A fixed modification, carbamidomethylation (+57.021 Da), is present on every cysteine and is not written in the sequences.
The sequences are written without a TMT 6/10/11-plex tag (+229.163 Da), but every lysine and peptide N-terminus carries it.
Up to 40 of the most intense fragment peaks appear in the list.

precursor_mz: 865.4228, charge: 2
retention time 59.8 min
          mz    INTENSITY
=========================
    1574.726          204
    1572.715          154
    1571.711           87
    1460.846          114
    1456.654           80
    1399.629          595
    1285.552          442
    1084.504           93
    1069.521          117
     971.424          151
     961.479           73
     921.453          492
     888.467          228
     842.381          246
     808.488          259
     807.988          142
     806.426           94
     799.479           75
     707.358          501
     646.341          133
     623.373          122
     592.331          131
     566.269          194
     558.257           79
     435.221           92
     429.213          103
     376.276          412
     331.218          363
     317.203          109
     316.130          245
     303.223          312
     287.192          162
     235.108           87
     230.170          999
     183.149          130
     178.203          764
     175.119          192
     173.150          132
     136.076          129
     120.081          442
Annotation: y1 at 175.119 | y4 at 566.269 | y6 at 842.381 | y7 at 971.424 | y8 at 1084.504 | y10 at 1399.629 | b1 at 331.218 | b3 at 646.341 | b5 at 888.467 | y9-NH3 at 1285.552 | a1 at 303.223 | int(PW(+31.99)I) at 429.213 | int(PW(+31.99)IE) at 558.257 | immonium F at 120.081 | immonium Y at 136.076 | intact tag at 230.170
Match: TPW(+31.99)IEFENNYR
Assignment confidence: 90%
Modifications: dioxidation on W3
Formula: C76[13C]4H113N18[15N]O24
Calculated monoisotopic mass: 1728.8310 Da
Precursor error: +0.0 ppm
Cleavages seen: 6 of 10
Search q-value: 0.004
Taxon: Mus musculus
Neutral mass: 1728.831 Da
Stretches of unproven order: P2-W3, F6-E7, N8-Y10

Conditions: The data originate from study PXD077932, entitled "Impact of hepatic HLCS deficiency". The sample was taken from Mus musculus. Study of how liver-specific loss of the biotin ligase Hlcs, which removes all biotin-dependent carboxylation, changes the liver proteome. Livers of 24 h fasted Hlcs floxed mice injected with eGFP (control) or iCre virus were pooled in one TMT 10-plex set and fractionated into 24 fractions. Conditions of this sample: run type: fraction series; material: liver; genotype: Hlcs floxed; time: 24 h fasted; tmt mix: eGFP-injected control and iCre-injected Hlcs liver knockout; fraction: 5. The protein sample was treated with trypsin for digestion. Peptides were fragmented with HCD and the spectra were recorded on Orbitrap Fusion Lumos.